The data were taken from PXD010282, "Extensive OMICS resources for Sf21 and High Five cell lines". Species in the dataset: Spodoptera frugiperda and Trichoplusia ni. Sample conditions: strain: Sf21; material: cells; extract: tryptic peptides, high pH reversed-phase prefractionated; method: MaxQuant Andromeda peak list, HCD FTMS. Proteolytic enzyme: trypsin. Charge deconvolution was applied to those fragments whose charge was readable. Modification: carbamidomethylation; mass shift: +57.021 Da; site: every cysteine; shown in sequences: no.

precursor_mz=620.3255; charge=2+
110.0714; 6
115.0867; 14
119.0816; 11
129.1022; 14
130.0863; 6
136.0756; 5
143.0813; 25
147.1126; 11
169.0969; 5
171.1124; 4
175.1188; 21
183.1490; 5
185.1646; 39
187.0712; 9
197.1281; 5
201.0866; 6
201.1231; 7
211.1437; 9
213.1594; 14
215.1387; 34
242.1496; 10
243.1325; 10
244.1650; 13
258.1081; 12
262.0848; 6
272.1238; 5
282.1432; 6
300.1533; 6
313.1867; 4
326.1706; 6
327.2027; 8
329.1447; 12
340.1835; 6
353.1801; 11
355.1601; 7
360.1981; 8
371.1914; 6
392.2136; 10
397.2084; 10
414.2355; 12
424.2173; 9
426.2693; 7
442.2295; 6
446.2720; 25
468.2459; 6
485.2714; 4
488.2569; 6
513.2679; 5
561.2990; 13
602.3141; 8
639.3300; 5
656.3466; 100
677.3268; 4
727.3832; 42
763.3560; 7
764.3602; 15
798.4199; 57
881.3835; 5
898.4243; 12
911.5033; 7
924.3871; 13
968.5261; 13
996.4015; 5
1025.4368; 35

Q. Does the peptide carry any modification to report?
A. No reportable modification.

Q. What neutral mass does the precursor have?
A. 1238.636 Da, found by subtracting 1.00728 from the m/z and multiplying the difference by 2.

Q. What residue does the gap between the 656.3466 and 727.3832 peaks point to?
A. For a gap of 71.0366, the match is alanine (A), with residue mass 71.0371.

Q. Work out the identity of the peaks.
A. 656.3466 is y8, 798.4199 is y10, 727.3832 is y9, 143.0813 is b2, 175.1188 is y1, 115.0867 is a2, 968.5261 is y12, 329.1447 is b4, 258.1081 is internal AEG, 414.2355 is a5, 242.1496 is internal GLA, 187.0712 is internal EG, 424.2173 is b5-H2O, 360.1981 is y4, 911.5033 is y11, 300.1533 is internal EGL, 442.2295 is b5, 282.1432 is internal EGL-H2O, 371.1914 is internal AEGL, 201.0866 is internal AE, 488.2569 is y6, 272.1238 is b3, 169.0969 is internal AP, 513.2679 is b6, 313.1867 is internal GLAA, 485.2714 is a6, 171.1124 is internal GL

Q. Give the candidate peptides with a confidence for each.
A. AAEGLAAPAGAGAGR (0.99)

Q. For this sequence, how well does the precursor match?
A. Taking 620.3257 as the calculated m/z, the error equals -0.2 ppm.